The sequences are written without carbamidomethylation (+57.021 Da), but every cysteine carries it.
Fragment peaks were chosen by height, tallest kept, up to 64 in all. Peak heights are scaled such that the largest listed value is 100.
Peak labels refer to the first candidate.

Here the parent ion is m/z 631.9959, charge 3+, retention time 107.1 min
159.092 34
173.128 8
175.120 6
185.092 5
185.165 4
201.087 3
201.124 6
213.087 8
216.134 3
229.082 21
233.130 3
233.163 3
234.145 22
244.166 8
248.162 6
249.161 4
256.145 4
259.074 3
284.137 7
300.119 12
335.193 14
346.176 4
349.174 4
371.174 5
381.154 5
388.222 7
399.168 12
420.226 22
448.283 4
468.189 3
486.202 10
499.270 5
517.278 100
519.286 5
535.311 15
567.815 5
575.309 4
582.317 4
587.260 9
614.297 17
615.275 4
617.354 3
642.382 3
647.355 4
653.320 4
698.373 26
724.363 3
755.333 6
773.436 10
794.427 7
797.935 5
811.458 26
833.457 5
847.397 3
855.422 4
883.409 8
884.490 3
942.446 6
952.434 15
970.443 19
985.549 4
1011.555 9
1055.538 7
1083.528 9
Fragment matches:
- y2, 248.162
- y3, 335.193
- y5, 535.311
- y6, 698.373
- y7, 811.458
- y14 2+, 797.935
- y15 2+, 833.457
- b2, 229.082
- b3, 300.119
- b5, 587.260
- b8, 883.409
- b9, 970.443
- b10, 1083.528
- y7-NH3, 794.427
- b9-H2O, 952.434
- a2, 201.087
- a9, 942.446
- a10, 1055.538
Potential peptides:
  [+27.9949]-AEAMRPAQSILYSLSTK [85%]
  none of these [15%]
Modified residues: formylation on the N-terminus
Calculated monoisotopic mass: 1892.9666 Da
Mass error: -0.4 ppm
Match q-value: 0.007
Protein: Vitellogenin (A0A8R2M827)
Location: 312-328
Species: Bombyx mori
Observed mass: 1892.966 Da

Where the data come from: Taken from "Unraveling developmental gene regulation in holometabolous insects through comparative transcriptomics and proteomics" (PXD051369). This one is from Bombyx mori. The sample: material: whole animal; time: egg, freshly laid (white); stage: egg. Digested with trypsin. For these measurements the instrument was Orbitrap Exploris 480 and fragmentation was done by HCD.